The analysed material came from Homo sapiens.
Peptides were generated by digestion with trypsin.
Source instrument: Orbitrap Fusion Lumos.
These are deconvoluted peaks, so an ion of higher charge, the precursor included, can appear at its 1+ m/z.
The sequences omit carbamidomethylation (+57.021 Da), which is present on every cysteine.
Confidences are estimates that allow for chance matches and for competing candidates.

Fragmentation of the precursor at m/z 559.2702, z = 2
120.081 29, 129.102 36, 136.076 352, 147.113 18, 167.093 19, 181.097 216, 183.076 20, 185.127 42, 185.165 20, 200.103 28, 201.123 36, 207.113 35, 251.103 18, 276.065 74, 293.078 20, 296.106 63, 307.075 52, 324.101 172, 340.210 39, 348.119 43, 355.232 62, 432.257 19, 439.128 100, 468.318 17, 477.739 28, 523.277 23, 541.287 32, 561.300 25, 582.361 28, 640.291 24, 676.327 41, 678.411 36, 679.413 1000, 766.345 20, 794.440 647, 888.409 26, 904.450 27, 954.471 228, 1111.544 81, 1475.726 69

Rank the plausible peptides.
YCDPNLGLR(+10) (high)

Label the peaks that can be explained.
Y immonium 136.076, y1 185.127, internal CD 276.065, a2 296.106, b2 324.101, y6++ 340.210, y3 355.232, b3 439.128, y4 468.318, y8++ 477.739, y5 582.361, y6 679.413, y7 794.440, y8 954.471